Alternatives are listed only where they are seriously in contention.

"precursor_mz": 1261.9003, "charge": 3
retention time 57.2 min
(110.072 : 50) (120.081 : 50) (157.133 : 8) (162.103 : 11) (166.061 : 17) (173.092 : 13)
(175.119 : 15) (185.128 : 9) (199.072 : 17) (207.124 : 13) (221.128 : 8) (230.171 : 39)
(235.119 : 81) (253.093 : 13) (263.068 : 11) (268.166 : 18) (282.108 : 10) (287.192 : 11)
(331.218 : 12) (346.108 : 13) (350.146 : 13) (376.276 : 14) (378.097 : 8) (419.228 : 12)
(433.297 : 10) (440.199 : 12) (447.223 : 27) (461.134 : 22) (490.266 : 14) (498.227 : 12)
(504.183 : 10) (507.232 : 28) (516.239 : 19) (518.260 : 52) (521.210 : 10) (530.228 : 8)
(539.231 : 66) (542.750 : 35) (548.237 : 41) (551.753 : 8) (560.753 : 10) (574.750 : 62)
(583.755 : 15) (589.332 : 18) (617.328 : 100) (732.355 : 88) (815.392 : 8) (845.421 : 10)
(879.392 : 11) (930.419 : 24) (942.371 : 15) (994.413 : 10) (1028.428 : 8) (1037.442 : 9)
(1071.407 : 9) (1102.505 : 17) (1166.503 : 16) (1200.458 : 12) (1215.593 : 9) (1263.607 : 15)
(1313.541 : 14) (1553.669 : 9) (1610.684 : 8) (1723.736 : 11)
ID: (tmt)-GC(cam)AVDM(ox)DTALATFIPHDNGPAAIEEC(cam)C(cam)NWFR
P(correct): 90%
Competing matches: none
Modifications: a TMT 6/10/11-plex tag on the N-terminus, carbamidomethylation on C2, oxidation on M6, carbamidomethylation on C26 and carbamidomethylation on C27; Formula: C159[13C]4H244N43[15N]O52S4; Precursor error: +0.1 ppm; Bonds covered: 14 of 30; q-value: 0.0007; Organism: Mus musculus
What each peak is: 110.072 [imm H], 120.081 [imm F], 175.119 [y1], 230.171 [cleaved tag], 287.192 [b1], 350.146 [internal-PHD], 378.097 [internal-DM(ox)D], 419.228 [a2], 447.223 [b2], 490.266 [a3], 518.260 [b3], 521.210 [internal-PHDNG], 589.332 [a4], 617.328 [b4], 732.355 [b5], 815.392 [b6-CH4SO], 879.392 [b6], 930.419 [b7-CH4SO], 942.371 [y6], 994.413 [b7], 1028.428 [y17-NH3 2+], 1071.407 [y7], 1102.505 [b9-CH4SO], 1166.503 [b9], 1200.458 [y8], 1215.593 [b10-CH4SO], 1313.541 [y9], 1723.736 [y14]

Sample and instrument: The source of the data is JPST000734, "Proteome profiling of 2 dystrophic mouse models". This one is from Mus musculus. Experimental condition: strain: C57BL/6 background; material: tibialis anterior muscle; health: mixed: healthy and Duchenne muscular dystrophy models; time: 16 weeks of age; multiplexed genotypes: wild type, mdx, mdx52 (3 mice each); fraction: IEF fraction 19. Protease used: trypsin. Fragment spectra were generated by HCD and measured on Q Exactive.